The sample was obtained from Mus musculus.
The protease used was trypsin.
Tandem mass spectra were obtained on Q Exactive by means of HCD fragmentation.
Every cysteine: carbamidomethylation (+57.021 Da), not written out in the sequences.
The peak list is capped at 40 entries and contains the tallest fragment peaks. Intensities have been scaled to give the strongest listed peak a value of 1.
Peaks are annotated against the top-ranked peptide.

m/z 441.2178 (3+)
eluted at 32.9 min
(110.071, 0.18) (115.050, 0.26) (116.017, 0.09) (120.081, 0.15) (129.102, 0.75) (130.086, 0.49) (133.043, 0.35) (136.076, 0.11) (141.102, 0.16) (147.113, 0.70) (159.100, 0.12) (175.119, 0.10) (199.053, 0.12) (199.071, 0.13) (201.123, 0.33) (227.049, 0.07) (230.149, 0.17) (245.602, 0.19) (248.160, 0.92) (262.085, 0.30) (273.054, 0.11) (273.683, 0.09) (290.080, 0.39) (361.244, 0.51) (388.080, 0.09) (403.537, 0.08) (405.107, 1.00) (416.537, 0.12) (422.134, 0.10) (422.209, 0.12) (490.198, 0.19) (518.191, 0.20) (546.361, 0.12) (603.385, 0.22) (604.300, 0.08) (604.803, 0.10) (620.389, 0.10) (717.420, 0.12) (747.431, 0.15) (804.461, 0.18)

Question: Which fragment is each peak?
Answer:
147.113  y1
248.160  y2
361.244  y3
603.385  y4
717.420  y5
804.461  y6
290.080  b2
405.107  b3
518.191  b4
129.102  y1-18
130.086  y1-17
230.149  y2-18
133.043  a1
262.085  a2
490.198  a4
201.123  internal IS

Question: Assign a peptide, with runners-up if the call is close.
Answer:
* CEDISNK(+114.04)LTK: near certain, 99%

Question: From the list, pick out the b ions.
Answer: b2, b3 and b4.